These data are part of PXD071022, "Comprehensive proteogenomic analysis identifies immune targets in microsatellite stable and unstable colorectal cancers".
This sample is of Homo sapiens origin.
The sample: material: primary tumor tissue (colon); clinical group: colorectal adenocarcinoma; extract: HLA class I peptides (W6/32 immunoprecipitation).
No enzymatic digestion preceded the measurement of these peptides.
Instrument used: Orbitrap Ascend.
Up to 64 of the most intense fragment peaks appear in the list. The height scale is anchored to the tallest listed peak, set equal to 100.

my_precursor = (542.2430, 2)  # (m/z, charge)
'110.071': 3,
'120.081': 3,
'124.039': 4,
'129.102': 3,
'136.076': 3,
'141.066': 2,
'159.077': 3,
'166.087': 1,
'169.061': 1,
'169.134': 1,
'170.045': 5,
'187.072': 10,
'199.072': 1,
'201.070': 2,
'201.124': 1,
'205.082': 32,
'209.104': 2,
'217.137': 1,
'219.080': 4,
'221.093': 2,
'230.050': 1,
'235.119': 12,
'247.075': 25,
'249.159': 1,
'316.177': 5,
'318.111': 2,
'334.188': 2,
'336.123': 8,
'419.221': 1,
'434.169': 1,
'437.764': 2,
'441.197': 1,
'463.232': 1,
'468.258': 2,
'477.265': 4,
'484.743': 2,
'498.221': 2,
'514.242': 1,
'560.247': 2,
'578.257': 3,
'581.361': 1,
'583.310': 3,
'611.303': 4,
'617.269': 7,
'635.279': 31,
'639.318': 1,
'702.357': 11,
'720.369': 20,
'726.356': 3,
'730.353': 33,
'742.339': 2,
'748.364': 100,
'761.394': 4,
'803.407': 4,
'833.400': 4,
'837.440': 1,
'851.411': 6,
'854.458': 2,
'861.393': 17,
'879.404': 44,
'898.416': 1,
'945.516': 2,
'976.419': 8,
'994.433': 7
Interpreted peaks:
  205.082 y2
  336.123 y3
  235.119 b2
  334.188 b3
  463.232 b4
  578.257 b5
  635.279 b6
  748.364 b7
  879.404 b8
  994.433 b9
  187.072 y2-H2O
  318.111 y3-H2O
  316.177 b3-H2O
  560.247 b5-H2O
  617.269 b6-H2O
  730.353 b7-H2O
  861.393 b8-H2O
  976.419 b9-H2O
  720.369 a7
  851.411 a8
  219.080 MD-CO internal
  247.075 MD internal
  441.197 PVED internal
  498.221 PVEDG internal
  611.303 PVEDGI internal
  110.071 immonium H
Assignment: HPVEDGIMDA
Chance of being right: 99%
Also possible: n/a
Theoretical neutral mass: 1082.4703 Da; Precursor mass error: +1.1 ppm; Share of listed intensity explained: 81%; Backbone bonds with an ion: 8 of 9; Protein: Large ribosomal subunit protein eL22 (RPL22, P35268); Observed mass: 1082.471 Da; Residues whose order the peaks leave open: H1-P2